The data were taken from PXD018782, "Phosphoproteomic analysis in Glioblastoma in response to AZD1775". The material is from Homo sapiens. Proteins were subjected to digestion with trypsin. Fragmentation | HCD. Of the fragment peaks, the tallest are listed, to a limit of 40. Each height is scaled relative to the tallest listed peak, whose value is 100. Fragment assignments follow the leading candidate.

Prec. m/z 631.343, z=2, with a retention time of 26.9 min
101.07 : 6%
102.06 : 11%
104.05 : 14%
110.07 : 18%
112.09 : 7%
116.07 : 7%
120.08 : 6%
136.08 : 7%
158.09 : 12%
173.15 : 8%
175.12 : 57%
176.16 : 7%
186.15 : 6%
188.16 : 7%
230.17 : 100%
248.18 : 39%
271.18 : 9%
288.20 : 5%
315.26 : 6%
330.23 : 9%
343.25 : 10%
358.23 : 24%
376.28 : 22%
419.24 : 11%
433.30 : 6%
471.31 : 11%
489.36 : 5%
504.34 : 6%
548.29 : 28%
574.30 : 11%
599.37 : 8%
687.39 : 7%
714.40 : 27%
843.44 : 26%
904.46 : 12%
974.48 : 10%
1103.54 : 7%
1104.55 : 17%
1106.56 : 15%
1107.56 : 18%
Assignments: intact tag 230.17, y1 175.12, y4 548.29, b4 714.40, b5 843.44, b1 358.23, imm M 104.05, y1-NH3 158.09, y7 904.46, y3 419.24, b2 471.31, imm E 102.06, b6 974.48, y2-NH3 271.18, a1 330.23, b3 599.37, imm R-NH3 112.09, imm Q 101.07, y2 288.20
Peptide: (tmt)-QLQDEMLR 99%
Elemental formula: C50[13C]4H93N14[15N]O17S | Monoisotopic mass: 1260.6699 Da | Neutral mass: 1260.671 Da | Order not fixed by the main ion series: none